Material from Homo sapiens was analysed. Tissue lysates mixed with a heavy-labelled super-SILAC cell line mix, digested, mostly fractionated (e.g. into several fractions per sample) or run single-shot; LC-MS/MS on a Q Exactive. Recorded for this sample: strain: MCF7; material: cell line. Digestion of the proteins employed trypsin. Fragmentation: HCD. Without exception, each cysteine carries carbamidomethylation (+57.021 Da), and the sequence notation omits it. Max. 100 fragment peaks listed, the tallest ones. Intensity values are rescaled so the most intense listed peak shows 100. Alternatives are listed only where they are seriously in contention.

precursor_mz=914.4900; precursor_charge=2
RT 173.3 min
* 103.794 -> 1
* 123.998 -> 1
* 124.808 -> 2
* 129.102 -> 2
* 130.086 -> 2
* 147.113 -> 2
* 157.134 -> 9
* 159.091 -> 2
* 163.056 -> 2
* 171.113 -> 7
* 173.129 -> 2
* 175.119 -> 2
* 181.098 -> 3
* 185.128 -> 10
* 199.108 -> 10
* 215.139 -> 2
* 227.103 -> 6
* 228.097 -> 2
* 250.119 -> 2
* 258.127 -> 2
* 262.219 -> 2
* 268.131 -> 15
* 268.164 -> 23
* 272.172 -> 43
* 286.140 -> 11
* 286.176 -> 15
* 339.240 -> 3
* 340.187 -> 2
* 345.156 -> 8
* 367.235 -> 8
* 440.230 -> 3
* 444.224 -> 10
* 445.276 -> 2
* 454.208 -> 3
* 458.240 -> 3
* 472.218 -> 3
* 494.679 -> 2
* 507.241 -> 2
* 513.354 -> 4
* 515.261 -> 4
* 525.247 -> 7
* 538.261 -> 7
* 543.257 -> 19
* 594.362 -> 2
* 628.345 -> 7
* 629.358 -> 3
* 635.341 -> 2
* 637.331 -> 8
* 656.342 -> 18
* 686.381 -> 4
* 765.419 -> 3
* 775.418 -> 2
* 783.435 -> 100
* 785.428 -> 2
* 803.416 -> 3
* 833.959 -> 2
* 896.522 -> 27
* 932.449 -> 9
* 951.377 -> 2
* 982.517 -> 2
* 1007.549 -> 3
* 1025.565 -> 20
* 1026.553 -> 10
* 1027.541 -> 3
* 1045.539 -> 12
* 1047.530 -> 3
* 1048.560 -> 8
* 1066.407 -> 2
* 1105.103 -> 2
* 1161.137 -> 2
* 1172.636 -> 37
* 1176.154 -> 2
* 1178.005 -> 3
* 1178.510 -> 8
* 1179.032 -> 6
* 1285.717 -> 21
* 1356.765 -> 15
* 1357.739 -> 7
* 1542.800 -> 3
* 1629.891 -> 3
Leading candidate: PTSWALFELPGPSQAVK
Confidence: firm, 99%
Monoisotopic mass: 1826.9567 Da; Share of listed intensity explained: 71%; Protein match: Pleckstrin homology domain-containing family G member 3 (PLEKHG3, A1L390); Order taken from the database: P1-T2, P12-S13, Q14-V16
Fragment assignments: y1-H2O = 129.10; y1-NH3 = 130.09; y1 = 147.11; int AL-CO = 157.13; imm W = 159.09; a2 = 171.11; b2-H2O = 181.10; int AL = 185.13; b2 = 199.11; b3-H2O = 268.13; int LPG = 268.16; b3 = 286.14; int ELP = 340.19; int SWA = 345.16; a4 = 444.22; y4 = 445.28; b4-H2O = 454.21; int SWAL = 458.24; b4 = 472.22; a5 = 515.26; b5-H2O = 525.25; int PGPSQA = 538.26; b5 = 543.26; a6 = 628.35; y6 = 629.36; b6 = 656.34; y7 = 686.38; y8-H2O = 765.42; a7 = 775.42; y8 = 783.44; b7 = 803.42; y9 = 896.52; b8 = 932.45; y10-H2O = 1007.55; y10 = 1025.57; b9-H2O = 1027.54; b9 = 1045.54; y11 = 1172.64; y12 = 1285.72; y13 = 1356.77